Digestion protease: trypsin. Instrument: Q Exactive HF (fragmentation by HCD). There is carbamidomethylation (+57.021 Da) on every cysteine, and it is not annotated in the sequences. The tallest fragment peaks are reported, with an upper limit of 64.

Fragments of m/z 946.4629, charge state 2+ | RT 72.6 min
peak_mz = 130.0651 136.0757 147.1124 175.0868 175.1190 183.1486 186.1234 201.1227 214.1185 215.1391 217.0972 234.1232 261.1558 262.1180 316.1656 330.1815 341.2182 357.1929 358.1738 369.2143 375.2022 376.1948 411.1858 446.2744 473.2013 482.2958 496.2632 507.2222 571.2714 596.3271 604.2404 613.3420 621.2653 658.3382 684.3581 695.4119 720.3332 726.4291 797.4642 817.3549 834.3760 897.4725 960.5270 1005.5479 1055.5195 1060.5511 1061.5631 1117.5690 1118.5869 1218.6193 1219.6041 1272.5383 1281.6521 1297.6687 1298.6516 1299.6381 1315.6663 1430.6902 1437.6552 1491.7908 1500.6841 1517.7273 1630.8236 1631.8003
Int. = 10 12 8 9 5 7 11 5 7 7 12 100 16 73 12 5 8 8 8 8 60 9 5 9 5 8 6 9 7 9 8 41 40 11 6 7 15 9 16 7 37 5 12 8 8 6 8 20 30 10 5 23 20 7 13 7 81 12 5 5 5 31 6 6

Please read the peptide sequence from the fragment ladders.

Taking the precursor at m/z 946.4629 with its charge of 2+, we get a neutral mass of 1890.911 Da.

y ladder as read from the C-terminus, with water plus a proton (19.018) as the base:
y1 147.1124: +128.0946 = K
y2 261.1558: +114.0434 = N
y4 507.2222: +246.0664 = possibly D + M
y5 621.2653: +114.0431 = N
y6 720.3332: +99.0679 = V
y7 834.3760: +114.0428 = N
y9 1060.5511: +226.1751 = tentatively L/I + L/I
y10 1117.5690: +57.0179 = G
y11 1218.6193: +101.0503 = T
y12 1315.6663: +97.0470 = P
y13 1430.6902: +115.0239 = D
y14 1517.7273: +87.0371 = S
y15 1630.8236: +113.0963 = L/I
From the end of the y ladder to the whole peptide (MH+): 261.09 = possibly C(+57.02) + T, or F + N, or M(+15.99) + N

Here is the b series, read from the N-terminus and starting from a proton (1.007):
b2 262.1180: +261.1107 = possibly F + N
b3 375.2022: +113.0842 = L/I

From these steps alone: {261.1107}LSDPTG{226.1751}NVN{246.0664}NK. L is written for L/I.

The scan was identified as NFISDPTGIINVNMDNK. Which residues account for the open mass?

NF weighs 261.111, for the gap of 261.1107.
II weighs 226.168, for the gap of 226.1751.
MD weighs 246.067, for the gap of 246.0664.
Calculated mass 1890.915 Da; observed 1890.911 Da.

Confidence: 99%
Assigned peaks: 147.1124 [y1]; 261.1558 [y2]; 507.2222 [y4]; 621.2653 [y5]; 720.3332 [y6]; 834.3760 [y7]; 1060.5511 [y9]; 1117.5690 [y10]; 1218.6193 [y11]; 1315.6663 [y12]; 658.3382 [y12^2]; 1430.6902 [y13]; 1517.7273 [y14]; 1630.8236 [y15]; 262.1180 [b2]; 375.2022 [b3]; 604.2404 [y5-NH3]; 817.3549 [y7-NH3]; 1297.6687 [y12-H2O]; 1298.6516 [y12-NH3]; 1500.6841 [y14-NH3]; 357.1929 [b3-H2O]; 358.1738 [b3-NH3]; 234.1232 [a2]; 186.1234 [internal NV-CO]; 201.1227 [internal IS]; 214.1185 [internal NV]; 341.2182 [internal IIN]; 369.2143 [internal PTGI]; 482.2958 [internal PTGII]